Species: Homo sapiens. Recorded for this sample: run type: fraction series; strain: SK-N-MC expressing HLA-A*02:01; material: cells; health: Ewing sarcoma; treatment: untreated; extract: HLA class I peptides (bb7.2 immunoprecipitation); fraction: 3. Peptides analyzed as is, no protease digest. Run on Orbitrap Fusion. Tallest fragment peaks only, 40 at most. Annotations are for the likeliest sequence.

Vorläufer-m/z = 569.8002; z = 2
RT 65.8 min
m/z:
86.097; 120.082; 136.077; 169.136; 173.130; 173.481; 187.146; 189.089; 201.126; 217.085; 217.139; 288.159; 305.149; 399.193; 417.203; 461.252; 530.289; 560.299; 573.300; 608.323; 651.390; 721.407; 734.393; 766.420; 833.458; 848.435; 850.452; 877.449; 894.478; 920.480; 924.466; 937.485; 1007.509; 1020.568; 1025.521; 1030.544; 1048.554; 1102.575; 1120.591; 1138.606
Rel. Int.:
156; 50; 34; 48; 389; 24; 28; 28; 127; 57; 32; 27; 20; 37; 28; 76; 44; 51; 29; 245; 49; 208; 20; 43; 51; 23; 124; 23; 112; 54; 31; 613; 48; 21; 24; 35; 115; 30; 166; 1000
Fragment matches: 86.097 imm(L/I); 136.077 imm(Y); 217.139 a2; 651.390 y5; 766.420 y6; 877.449 y7-NH3; 894.478 y7; 1007.509 b8; 1025.521 y8; 1138.606 p
Peptide call: LMQDSRLYL
Confidence: highly likely, 90%
Modified residues: none | Elemental formula: C50H83N13O15S | Calculated monoisotopic mass: 1137.5852 Da | Precursor error: +0.5 ppm | Intensity explained: 35% | Backbone bonds with an ion: 5 of 8 | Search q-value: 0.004 | Protein: Cyclin-dependent kinase 1 (CDK1, P06493) | Stretches of unproven order: S5-Y8
Probable co-eluting peptide: SLSELFRSQA (2+, m/z 569.30): 201.126 b2; 288.159 b3; 305.149 y3; 417.203 b4; 461.252 y4; 530.289 b5; 608.323 y5; 721.407 y6; 833.458 b7; 850.452 y7; 937.485 y8; 1048.554 b9